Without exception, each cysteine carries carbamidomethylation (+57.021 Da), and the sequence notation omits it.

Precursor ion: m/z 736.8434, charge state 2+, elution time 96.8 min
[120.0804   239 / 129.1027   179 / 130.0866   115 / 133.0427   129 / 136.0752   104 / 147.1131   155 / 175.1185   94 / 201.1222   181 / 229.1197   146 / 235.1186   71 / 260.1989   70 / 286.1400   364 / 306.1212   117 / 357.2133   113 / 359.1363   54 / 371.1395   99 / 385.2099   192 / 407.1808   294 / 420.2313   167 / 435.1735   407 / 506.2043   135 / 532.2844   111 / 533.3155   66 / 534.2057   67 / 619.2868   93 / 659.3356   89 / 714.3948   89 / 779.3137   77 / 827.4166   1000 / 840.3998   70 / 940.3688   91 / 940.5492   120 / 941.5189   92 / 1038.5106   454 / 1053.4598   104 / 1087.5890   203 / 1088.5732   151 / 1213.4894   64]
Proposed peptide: [-17.0265]-QWHPTCFLCIK [0.99]
Mass error: -1.2 ppm
Bond coverage: 6 of 10
Observed mass: 1471.672 Da
Residues the ladder does not order: Q1-H3, P4-T5, C6-F7
Annotated peaks: 1038.5106 is y8, 435.1735 is b3, 407.1808 is a3, 120.0804 is immonium F, 129.1027 is y1-H2O, 420.2313 is y3, 147.1131 is y1, 506.2043 is int(PTCF), 133.0427 is immonium C(cam), 130.0866 is y1-NH3, 1053.4598 is b8, 619.2868 is int(PTCFL), 940.3688 is b7, 260.1989 is y2, 840.3998 is y6, 533.3155 is y4, 1213.4894 is b9, 359.1363 is int(PTC)

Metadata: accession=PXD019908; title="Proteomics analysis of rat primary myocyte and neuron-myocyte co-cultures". Species of origin: Rattus norvegicus. Experimental condition: material: neonatal cardiomyocyte and sympathetic neuron co-culture cells; treatment: co-culture with sympathetic stellate neurons. The proteins were cleaved with trypsin. Instrument = Q Exactive.